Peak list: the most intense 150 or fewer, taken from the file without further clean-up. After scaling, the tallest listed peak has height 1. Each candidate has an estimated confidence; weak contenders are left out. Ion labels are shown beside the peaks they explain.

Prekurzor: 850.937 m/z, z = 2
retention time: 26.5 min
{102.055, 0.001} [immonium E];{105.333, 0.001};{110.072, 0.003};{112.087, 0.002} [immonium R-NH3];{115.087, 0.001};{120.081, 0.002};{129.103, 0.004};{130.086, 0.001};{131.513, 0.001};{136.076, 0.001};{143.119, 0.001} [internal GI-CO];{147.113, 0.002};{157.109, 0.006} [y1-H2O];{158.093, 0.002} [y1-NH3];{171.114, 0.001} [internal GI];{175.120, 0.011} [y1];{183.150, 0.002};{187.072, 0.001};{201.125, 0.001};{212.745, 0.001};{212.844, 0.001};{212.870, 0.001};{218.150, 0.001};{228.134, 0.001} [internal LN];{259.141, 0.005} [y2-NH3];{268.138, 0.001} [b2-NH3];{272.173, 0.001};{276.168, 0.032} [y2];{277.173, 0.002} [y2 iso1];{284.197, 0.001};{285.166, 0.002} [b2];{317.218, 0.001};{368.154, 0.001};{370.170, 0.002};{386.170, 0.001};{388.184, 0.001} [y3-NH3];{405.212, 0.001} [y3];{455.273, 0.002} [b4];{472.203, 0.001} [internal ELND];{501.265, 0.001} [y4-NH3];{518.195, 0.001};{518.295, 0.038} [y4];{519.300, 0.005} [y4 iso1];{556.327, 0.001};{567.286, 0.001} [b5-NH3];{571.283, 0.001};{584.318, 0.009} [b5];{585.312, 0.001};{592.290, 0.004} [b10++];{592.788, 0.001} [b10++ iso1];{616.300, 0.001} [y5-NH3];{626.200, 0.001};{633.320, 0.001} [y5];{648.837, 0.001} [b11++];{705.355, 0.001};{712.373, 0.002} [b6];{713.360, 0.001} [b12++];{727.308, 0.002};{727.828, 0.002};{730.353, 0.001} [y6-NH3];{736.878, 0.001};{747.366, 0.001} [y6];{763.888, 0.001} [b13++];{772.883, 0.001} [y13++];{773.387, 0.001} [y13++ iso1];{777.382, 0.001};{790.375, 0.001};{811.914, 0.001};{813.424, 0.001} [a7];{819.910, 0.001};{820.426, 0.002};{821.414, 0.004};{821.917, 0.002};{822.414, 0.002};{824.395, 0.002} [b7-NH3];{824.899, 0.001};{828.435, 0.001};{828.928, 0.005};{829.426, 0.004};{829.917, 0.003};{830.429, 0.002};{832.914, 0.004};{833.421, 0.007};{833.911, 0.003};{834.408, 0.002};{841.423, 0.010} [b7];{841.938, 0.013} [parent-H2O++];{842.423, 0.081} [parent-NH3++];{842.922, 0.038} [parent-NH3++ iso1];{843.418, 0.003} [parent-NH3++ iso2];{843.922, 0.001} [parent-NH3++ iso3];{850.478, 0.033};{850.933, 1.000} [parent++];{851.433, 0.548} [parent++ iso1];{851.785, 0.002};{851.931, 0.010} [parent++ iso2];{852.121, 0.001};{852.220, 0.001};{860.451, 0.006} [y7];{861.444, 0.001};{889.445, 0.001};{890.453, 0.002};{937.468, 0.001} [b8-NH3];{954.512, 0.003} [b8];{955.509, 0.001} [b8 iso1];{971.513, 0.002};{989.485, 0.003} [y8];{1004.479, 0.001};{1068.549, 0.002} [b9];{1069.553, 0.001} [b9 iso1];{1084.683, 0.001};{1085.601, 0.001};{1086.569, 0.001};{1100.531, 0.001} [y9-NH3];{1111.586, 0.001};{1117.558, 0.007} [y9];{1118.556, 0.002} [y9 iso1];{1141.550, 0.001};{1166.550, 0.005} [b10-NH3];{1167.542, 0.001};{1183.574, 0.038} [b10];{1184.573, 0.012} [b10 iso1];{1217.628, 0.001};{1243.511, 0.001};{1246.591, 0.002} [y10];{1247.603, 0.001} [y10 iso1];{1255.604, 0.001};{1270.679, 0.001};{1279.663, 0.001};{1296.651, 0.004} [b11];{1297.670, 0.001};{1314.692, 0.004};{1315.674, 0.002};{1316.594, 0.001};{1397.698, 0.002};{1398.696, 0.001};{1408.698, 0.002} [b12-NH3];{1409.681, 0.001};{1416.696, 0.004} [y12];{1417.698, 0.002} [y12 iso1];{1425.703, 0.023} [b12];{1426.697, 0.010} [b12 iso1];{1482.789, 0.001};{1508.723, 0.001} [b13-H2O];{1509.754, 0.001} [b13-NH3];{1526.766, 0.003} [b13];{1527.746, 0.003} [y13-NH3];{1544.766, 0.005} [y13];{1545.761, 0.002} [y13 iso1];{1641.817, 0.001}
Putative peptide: RQGIEQELNDLETR
Probability correct: 99%
Also possible: n/a
PTMs: none
Chemical formula: C69H117N23O27
Calculated mass: 1699.8489 Da
Share of listed intensity explained: 93%
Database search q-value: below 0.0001
Protein's organism: Nitratidesulfovibrio vulgaris
Measured neutral mass: 1699.859 Da

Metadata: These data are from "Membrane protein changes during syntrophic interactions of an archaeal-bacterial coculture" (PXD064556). Organisms in this study: Nitratidesulfovibrio vulgaris str. Hildenborough and Methanococcus maripaludis S2. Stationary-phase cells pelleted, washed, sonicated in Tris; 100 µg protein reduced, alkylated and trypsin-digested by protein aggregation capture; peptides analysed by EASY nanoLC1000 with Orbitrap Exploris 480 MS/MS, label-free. Experimental condition: material: whole cells; medium: CCMA medium, anaerobic, 37 °C; time: stationary phase. Cleavage enzyme: trypsin. Data were collected with HCD fragmentation on Orbitrap Exploris 480.